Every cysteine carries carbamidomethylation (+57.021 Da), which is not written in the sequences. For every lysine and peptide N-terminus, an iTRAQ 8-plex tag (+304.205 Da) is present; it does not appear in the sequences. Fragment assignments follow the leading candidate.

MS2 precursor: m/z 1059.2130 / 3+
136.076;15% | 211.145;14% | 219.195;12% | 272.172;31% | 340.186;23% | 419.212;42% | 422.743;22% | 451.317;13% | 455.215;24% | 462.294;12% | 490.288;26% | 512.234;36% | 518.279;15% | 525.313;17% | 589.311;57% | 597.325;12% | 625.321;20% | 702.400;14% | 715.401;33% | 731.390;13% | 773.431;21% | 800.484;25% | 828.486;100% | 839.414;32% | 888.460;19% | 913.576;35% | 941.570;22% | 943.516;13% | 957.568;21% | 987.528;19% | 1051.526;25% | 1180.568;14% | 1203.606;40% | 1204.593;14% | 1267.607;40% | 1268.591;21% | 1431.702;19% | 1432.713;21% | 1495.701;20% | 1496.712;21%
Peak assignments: y2 at 272.172 | y3 at 419.212 | y4 at 518.279 | y5 at 589.311 | y6 at 702.400 | y7 at 773.431 | y8 at 888.460 | y9 at 1051.526 | y10 at 1180.568 | y11 at 1267.607 | y13 at 1495.701 | b2 at 490.288 | b4 at 715.401 | b5 at 828.486 | b6 at 941.570 | y5-CH4SO at 525.313 | y9-CH4SO at 987.528 | y11-CH4SO at 1203.606 | y13-CH4SO at 1431.702 | a2 at 462.294 | a6 at 913.576 | Imm-Y at 136.076 | y13-CH4SO 13C at 1432.713 | y13 13C at 1496.712
Top candidate: NAPQLLP[Oxidation]LEDGLVDISEYDAIAVM[Oxidation]PR (likely, 65%)
Measured neutral mass: 3174.617 Da

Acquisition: In terms of species, the sample is from Phaeodactylum tricornutum. Experimental condition: material: cells. Proteolysis: trypsin. MS used: LTQ Orbitrap Velos.